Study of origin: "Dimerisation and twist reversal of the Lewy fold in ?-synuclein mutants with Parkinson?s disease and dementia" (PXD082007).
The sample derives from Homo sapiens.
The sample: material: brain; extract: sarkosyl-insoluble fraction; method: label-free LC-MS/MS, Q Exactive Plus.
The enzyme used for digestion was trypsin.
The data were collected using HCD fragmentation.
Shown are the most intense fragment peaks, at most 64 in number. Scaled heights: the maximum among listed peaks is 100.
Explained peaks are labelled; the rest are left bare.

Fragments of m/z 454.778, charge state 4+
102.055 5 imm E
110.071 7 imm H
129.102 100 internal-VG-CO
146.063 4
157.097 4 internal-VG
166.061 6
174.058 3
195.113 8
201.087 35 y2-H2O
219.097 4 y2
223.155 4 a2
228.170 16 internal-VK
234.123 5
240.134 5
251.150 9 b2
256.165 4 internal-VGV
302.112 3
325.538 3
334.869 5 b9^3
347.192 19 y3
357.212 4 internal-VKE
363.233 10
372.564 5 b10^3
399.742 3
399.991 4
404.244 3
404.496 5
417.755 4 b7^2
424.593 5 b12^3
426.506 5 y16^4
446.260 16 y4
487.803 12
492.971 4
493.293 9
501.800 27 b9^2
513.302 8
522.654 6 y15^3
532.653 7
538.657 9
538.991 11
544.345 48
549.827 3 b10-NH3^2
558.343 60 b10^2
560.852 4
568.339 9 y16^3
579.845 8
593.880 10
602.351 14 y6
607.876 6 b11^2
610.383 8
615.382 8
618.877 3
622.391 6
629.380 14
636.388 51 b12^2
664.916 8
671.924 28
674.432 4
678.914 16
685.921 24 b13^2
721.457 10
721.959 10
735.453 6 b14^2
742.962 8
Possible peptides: {"LHGRTLRPALVGVVKEA": "99%"}
Monoisotopic mass: 1815.0843 Da | Explained intensity: 59% | Bond coverage: 10 of 16 | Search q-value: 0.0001 | Protein: GrpE protein homolog 1, mitochondrial (GRPEL1, Q9HAV7) | Residues: 201-217 | Organism: Homo sapiens | Observed mass: 1815.083 Da | Order not fixed by the main ion series: G3-R7, P8-A9, E16-A17